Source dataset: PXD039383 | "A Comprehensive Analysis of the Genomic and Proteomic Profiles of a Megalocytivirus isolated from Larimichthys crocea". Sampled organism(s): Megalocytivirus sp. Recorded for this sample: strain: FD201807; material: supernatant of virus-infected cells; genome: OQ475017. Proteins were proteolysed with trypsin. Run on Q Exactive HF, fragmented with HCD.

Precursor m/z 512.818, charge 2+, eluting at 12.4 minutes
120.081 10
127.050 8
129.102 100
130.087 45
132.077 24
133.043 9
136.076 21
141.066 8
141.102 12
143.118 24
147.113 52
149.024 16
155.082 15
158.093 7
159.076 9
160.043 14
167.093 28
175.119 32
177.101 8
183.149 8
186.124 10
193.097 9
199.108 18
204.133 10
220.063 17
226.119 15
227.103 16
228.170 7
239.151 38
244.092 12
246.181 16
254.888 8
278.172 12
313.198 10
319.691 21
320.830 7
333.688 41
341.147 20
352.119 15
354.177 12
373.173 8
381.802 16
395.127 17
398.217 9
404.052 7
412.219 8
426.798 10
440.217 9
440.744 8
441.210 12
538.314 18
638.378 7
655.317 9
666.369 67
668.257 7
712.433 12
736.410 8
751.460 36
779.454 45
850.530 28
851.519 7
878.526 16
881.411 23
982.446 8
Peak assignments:
mz,ion
147.113,y1
246.181,y2
712.433,y6
313.198,b2
538.314,b4
666.369,b5
333.688,b5²⁺
779.454,b6
878.526,b7
130.087,y1-NH3
228.170,y2-H2O
129.102,a1
751.460,a6
850.530,a7
354.177,int. PQQ
Peptide: (cam)-VRPQQLVK 0.60; alternatively anything else 0.40